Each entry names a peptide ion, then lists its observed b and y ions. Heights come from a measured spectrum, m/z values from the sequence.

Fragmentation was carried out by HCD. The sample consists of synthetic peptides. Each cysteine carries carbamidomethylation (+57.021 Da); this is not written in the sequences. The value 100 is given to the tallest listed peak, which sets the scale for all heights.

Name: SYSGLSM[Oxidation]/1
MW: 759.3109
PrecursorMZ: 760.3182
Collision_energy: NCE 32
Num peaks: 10
166.053 29 y1
251.103 18 b2
253.085 100 y2
338.135 4 b3
366.169 9 y3
395.156 10 b4
423.191 5 y4
508.240 8 b5
510.223 9 y5
595.272 3 b6

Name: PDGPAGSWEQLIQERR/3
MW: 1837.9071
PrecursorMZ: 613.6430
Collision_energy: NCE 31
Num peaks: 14
166.114 5 y2²⁺
175.119 9 y1
213.087 20 b2
270.108 11 b3
331.220 4 y2
438.198 2 b5
536.299 2 y8²⁺
629.339 14 y9²⁺
672.855 10 y10²⁺
701.365 31 y11²⁺
736.884 18 y12²⁺
785.410 29 y13²⁺
813.921 100 y14²⁺
871.434 66 y15²⁺

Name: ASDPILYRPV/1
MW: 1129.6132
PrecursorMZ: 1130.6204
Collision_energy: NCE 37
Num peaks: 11
215.139 19 y2
274.103 6 b3
371.156 18 b4
371.240 5 y3
484.240 11 b5
534.303 3 y4
597.324 6 b6
647.388 2 y5
760.388 1 b7
857.524 100 y7
916.489 2 b8

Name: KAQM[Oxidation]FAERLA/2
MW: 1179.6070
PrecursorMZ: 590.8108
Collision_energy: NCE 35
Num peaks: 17
200.139 21 b2
203.139 4 y2
328.198 13 b3
359.240 25 y3
475.233 3 b4
488.283 21 y4
489.745 15 b8²⁺
491.245 3 y8²⁺
546.287 6 b9²⁺
559.320 100 y5
622.302 3 b5
693.339 3 b6
706.388 67 y6
822.381 3 b7
853.424 21 y7
981.482 18 y8
1052.519 24 y9

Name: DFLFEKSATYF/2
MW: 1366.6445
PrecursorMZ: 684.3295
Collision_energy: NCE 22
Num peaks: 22
166.086 78 y1
263.103 100 b2
329.150 75 y2
376.187 75 b3
430.197 9 y3
496.740 3 y8²⁺
501.234 2 y4
520.258 6 b9²⁺
523.255 16 b4
553.282 23 y9²⁺
601.790 9 b10²⁺
626.816 2 y10²⁺
652.298 13 b5
716.361 20 y6
780.393 2 b6
845.404 48 y7
867.425 2 b7
938.462 13 b8
992.472 84 y8
1039.510 51 b9
1105.556 26 y9
1202.573 23 b10

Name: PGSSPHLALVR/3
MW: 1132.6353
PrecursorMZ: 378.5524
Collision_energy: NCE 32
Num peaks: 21
155.081 8 b2
175.119 37 y1
242.114 5 b3
274.187 7 y2
282.132 28 b6²⁺
329.146 17 b4
338.674 6 b7²⁺
354.729 48 y6²⁺
374.193 6 b8²⁺
387.271 19 y3
403.256 37 y7²⁺
426.198 20 b5
446.772 6 y8²⁺
458.309 92 y4
490.288 3 y9²⁺
518.799 13 y10²⁺
563.257 9 b6
571.393 100 y5
708.452 29 y6
805.504 28 y7
892.536 3 y8

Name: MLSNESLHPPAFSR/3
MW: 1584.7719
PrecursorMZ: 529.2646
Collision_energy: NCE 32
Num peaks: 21
175.119 7 y1
245.132 12 b2
262.151 1 y2
289.158 2 y5²⁺
332.164 1 b3
337.685 16 y6²⁺
406.214 10 y7²⁺
409.219 1 y3
462.756 1 y8²⁺
480.257 1 y4
506.272 6 y9²⁺
570.793 5 y10²⁺
577.309 14 y5
627.815 9 y11²⁺
662.821 6 b12²⁺
671.331 55 y12²⁺
674.362 100 y6
727.873 15 y13²⁺
811.421 18 y7
924.505 3 y8
1011.537 4 y9

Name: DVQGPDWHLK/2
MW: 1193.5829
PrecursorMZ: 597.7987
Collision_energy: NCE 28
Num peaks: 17
147.113 8 y1
215.103 27 b2
260.197 8 y2
343.161 14 b3
397.256 11 y3
398.211 4 y6²⁺
400.183 7 b4
426.722 3 y7²⁺
490.751 22 y8²⁺
540.285 3 y9²⁺
583.335 18 y4
698.362 3 y5
795.415 30 y6
852.436 100 y7
935.401 5 b8
980.495 16 y8
1048.485 5 b9

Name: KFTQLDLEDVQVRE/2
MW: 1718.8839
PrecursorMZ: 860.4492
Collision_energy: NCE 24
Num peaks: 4
630.357 50 y5
786.923 50 b13²⁺
987.511 50 y8
1102.537 100 y9

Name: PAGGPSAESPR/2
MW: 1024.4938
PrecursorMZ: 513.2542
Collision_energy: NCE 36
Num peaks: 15
169.097 27 b2
175.119 4 y1
226.119 16 b3
272.172 6 y2
283.140 12 b4
359.204 15 y3
372.188 10 y7²⁺
400.698 2 y8²⁺
488.246 11 y4
559.283 12 y5
646.315 14 y6
743.368 37 y7
800.390 20 y8
857.411 100 y9
928.448 75 y10

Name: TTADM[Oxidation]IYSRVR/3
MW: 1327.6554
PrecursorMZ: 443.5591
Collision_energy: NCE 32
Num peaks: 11
175.119 12 y1
203.103 24 b2
274.187 5 y2
340.696 10 y5²⁺
397.238 12 y6²⁺
470.755 41 y7²⁺
517.320 5 y4
528.269 44 y8²⁺
563.787 100 y9²⁺
614.311 34 y10²⁺
680.384 10 y5

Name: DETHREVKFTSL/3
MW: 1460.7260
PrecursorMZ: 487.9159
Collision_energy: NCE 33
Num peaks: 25
110.071 15 imm(H)
132.102 100 y1
219.134 71 y2
245.077 56 b2
298.176 1 y5²⁺
320.146 7 b5²⁺
320.182 6 y3
346.124 3 b3
384.667 15 b6²⁺
434.201 9 b7²⁺
483.183 3 b4
490.282 13 y8²⁺
498.249 20 b8²⁺
558.812 24 y9²⁺
571.783 16 b9²⁺
595.345 6 y5
609.336 53 y10²⁺
622.307 15 b10²⁺
639.284 3 b5
665.823 18 b11²⁺
673.857 3 y11²⁺
694.413 1 y6
768.327 4 b6
867.396 12 b7
995.490 4 b8

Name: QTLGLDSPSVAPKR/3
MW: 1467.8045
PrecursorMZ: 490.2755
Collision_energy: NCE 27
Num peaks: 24
175.119 8 y1
200.637 4 y3²⁺
230.114 14 b2
236.156 6 y4²⁺
285.690 2 y5²⁺
329.206 2 y6²⁺
343.198 2 b3
377.732 84 y7²⁺
400.267 35 y3
421.248 45 y8²⁺
471.304 44 y4
478.762 74 y9²⁺
535.304 26 y10²⁺
563.814 100 y11²⁺
570.372 20 y5
620.356 36 y12²⁺
628.330 1 b6
657.404 25 y6
670.880 6 y13²⁺
715.362 1 b7
754.457 39 y7
841.489 9 y8
956.516 9 y9
1126.621 1 y11

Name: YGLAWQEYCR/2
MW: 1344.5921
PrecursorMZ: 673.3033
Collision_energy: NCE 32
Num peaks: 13
175.119 13 y1
221.092 49 b2
334.176 44 b3
405.213 11 b4
471.200 4 y6²⁺
498.213 21 y3
591.293 4 b5
627.255 36 y4
755.314 77 y5
941.393 100 y6
1012.431 74 y7
1125.515 8 y8
1182.536 17 y9